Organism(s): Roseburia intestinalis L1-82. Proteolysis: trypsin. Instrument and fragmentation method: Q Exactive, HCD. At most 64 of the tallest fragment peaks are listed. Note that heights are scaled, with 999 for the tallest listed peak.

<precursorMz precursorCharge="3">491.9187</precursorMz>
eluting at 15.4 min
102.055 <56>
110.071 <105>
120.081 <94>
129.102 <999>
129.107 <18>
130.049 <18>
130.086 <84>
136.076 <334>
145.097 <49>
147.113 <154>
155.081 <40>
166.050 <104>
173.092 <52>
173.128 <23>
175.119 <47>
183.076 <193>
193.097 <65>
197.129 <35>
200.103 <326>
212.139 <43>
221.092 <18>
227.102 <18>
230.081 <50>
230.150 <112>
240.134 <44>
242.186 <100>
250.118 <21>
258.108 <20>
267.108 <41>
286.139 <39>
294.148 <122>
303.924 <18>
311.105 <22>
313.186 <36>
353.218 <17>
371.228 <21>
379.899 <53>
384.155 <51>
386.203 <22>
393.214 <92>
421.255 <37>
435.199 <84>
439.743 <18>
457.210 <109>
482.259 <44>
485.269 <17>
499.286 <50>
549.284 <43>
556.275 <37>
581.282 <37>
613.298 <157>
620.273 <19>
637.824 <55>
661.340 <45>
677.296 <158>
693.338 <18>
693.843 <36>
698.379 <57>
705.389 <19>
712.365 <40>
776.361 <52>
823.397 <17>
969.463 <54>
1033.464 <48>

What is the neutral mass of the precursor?
Take the m/z, subtract 1.00728, multiply what remains by 3, and you get 1472.734 Da.

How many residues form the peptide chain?
12 residues long.

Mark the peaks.
147.113: y1 | 294.148: y2 | 457.210: y3 | 620.273: y4 | 677.296: y5 | 776.361: y6 | 1033.464: y8 | 581.282: y9++ | 637.824: y10++ | 200.103: b2 | 313.186: b3 | 698.379: b6 | 129.102: y1-H2O | 130.086: y1-NH3 | 230.150: y2-CH4SO | 393.214: y3-CH4SO | 556.275: y4-CH4SO | 613.298: y5-CH4SO | 712.365: y6-CH4SO | 969.463: y8-CH4SO | 549.284: y9-CH4SO++ | 693.338: y11-NH3++ | 183.076: b2-NH3 | 212.139: b4-H2O++ | 353.218: internal-LKE-H2O | 371.228: internal-LKE | 384.155: internal-GYY | 386.203: internal-KEQ | 485.269: internal-KEQV | 499.286: internal-QLKE | 102.055: immonium E | 136.076: immonium Y

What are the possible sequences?
AQLKEQVGYYM(+15.99)K
Reliability: confident, 99%

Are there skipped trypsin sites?
1, C-terminal to K4.

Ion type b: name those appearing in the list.
b2, b3 and b6.

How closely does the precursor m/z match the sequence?
Against the calculated m/z of 491.9184, the error is +0.6 ppm.